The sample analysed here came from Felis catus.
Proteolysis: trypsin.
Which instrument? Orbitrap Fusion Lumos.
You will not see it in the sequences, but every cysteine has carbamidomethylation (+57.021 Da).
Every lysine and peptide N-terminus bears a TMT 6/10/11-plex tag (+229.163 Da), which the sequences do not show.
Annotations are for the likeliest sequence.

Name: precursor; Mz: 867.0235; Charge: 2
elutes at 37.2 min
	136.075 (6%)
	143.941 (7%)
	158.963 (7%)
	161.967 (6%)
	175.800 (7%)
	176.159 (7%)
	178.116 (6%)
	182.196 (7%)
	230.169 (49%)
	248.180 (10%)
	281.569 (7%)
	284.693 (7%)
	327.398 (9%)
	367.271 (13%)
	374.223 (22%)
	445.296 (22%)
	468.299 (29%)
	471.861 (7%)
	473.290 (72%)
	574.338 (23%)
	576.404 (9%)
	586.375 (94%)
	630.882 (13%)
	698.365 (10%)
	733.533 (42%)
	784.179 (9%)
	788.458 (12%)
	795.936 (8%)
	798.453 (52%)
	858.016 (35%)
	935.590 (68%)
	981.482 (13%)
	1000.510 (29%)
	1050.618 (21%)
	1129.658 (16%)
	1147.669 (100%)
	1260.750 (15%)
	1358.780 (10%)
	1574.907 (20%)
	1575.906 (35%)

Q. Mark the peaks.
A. 733.533 is y2; 935.590 is y4; 1050.618 is y5; 1147.669 is y6; 574.338 is y6++; 1260.750 is y7; 630.882 is y7++; 374.223 is b2; 473.290 is b3; 586.375 is b4; 798.453 is b6; 1000.510 is b8; 1129.658 is y6-H2O; 445.296 is a3; 858.016 is p-H2O++; 230.169 is intact tag

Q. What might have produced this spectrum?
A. {"GSVLPN(deam)SDKK": "99%"}

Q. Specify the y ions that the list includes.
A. y2, y4, y5, y6 and y7.

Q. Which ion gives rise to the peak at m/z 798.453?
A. That's b6 at m/z 798.453, in other words the first 6 residues (GSVLPN), charge 1+.